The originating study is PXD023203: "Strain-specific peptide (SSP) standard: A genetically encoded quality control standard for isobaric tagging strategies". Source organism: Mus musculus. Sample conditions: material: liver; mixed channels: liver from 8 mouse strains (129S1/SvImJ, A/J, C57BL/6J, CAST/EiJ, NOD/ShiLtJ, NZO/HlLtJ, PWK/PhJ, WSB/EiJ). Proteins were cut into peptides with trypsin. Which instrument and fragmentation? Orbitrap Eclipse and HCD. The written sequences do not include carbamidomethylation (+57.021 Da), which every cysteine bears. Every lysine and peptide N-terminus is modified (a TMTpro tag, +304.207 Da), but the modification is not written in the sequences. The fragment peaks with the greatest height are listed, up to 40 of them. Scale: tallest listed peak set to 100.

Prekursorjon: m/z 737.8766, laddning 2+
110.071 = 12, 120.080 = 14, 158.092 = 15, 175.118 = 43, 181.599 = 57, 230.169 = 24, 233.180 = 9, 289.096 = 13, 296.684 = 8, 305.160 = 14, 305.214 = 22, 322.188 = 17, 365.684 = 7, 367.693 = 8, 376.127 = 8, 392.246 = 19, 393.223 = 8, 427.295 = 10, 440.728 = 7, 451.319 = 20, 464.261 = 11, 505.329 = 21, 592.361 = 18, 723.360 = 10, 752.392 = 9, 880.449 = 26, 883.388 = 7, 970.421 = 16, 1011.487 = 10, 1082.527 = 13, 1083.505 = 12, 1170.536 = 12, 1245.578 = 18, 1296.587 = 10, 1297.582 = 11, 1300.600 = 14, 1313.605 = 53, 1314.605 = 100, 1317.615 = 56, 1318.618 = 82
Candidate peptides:
  SLSCQMAAFR 99%
Modified residues: only the fixed ones
Formula: C56[13C]7H104N16[15N]2O18S2
Precursor error: -0.4 ppm
Cleavages seen: 9 of 9
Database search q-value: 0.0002
Precursor neutral mass: 1473.739 Da
Labelled peaks:
mz,ion
175.118,y1
322.188,y2
393.223,y3
464.261,y4
723.360,y6
883.388,y7
970.421,y8
1083.505,y9
392.246,b1
505.329,b2
592.361,b3
752.392,b4
880.449,b5
1011.487,b6
1082.527,b7
158.092,y1-NH3
305.160,y2-NH3
376.127,internal SCQ
120.080,imm(F)
305.214,intact tag